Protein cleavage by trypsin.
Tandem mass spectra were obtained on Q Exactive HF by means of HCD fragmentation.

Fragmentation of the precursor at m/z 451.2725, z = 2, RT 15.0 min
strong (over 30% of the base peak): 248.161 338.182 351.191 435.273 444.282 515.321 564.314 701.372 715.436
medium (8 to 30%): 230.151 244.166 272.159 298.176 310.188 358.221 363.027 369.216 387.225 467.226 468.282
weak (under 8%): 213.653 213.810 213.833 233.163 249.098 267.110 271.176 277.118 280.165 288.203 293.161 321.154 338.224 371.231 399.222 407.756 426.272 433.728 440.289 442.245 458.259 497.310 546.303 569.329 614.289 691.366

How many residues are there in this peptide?
The peptide has 8 residues.

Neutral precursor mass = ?
900.530 Da, which is the difference m/z − 1.00728 multiplied by 2.

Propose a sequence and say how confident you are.
SVK(+72.02)APVTK [90%]

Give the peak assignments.
248.161 = y2, 444.282 = y4, 515.321 = y5, 715.436 = y6, 358.221 = y6++, 407.756 = y7++, 387.225 = b3, 458.259 = b4, 230.151 = y2-H2O, 426.272 = y4-H2O, 497.310 = y5-H2O, 369.216 = b3-H2O, 244.166 = int. K(+72.02)A-CO, 272.159 = int. K(+72.02)A, 280.165 = int. PVT-H2O, 298.176 = int. PVT, 371.231 = int. VK(+72.02)A, 468.282 = int. VK(+72.02)AP

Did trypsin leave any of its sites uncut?
None were missed.